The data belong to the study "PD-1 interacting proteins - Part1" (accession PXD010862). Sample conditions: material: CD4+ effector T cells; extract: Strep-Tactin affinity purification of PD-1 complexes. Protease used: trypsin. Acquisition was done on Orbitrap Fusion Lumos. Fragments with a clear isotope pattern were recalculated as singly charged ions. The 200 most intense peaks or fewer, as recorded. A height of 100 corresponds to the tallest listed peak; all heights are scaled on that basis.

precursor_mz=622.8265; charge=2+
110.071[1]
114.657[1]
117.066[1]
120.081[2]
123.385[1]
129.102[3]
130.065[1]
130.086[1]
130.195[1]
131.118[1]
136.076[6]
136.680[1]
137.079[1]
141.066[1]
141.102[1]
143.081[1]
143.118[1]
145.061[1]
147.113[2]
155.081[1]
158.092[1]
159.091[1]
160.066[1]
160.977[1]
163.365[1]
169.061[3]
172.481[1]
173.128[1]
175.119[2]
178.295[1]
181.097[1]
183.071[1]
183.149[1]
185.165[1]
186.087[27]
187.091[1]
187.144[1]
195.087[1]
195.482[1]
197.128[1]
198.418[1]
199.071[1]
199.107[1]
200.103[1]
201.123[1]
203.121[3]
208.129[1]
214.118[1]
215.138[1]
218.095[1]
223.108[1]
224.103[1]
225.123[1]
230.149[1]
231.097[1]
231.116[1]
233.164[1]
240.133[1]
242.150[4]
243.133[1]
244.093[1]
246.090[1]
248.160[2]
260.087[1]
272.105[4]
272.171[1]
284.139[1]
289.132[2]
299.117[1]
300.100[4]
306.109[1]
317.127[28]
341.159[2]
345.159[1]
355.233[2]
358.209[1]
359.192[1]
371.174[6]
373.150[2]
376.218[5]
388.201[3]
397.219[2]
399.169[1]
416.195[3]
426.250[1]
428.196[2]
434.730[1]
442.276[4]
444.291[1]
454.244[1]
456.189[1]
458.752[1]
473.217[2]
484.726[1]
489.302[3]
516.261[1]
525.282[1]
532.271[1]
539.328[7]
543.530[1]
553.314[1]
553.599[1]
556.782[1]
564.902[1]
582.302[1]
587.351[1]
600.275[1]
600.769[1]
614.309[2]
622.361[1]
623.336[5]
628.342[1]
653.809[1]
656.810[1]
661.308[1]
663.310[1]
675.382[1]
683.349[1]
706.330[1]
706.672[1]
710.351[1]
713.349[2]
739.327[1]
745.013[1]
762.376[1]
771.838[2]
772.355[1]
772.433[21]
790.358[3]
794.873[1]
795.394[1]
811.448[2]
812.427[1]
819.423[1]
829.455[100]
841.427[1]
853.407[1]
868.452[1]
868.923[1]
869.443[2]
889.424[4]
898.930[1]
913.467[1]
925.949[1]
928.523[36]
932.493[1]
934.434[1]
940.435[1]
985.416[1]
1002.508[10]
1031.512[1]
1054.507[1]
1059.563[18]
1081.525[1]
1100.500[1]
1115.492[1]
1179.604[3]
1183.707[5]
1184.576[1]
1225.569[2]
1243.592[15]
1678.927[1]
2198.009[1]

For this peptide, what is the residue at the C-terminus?
It is lysine (K).

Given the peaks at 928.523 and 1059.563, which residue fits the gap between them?
The gap amounts to 131.040; the matching residue is methionine (M) at residue mass 131.040.

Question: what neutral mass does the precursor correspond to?
First m/z − 1.00728, then × 2: 1243.638 Da.

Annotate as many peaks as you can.
147.11: y1
248.16: y2
376.22: y3
489.30: y4
675.38: y5
772.43: y6
829.46: y7
928.52: y8
1059.56: y9
186.09: b2
317.13: b3
416.20: b4
473.22: b5
129.10: y1-H2O
130.09: y1-NH3
230.15: y2-H2O
358.21: y3-H2O
359.19: y3-NH3
811.45: y7-H2O
812.43: y7-NH3
169.06: b2-NH3
299.12: b3-H2O
300.10: b3-NH3
399.17: b4-NH3
456.19: b5-NH3
739.33: b7-NH3
158.09: a2
289.13: a3
388.20: a4
614.31: precursor-NH3 2+
155.08: internal GP
203.12: internal MV-CO
218.10: internal NM-CO
231.12: internal MV
242.15: internal IQ
246.09: internal NM
284.14: internal PW
341.16: internal GPW
345.16: internal NMV
454.24: internal GPWI
525.28: internal PWIQ
159.09: Imm-W
187.09: b2 M+1

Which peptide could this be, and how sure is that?
ANMVGPWIQTK - 0.99

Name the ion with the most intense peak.
Ion: y7. m/z: 829.455. Corresponds to the last 7 residues (GPWIQTK), charge 1+.

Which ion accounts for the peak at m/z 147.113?
The ion y1 accounts for m/z 147.113: the last residue (K), charge 1+.

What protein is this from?
Alpha-actinin-4 (Actn4, P57780), residues 659 to 669.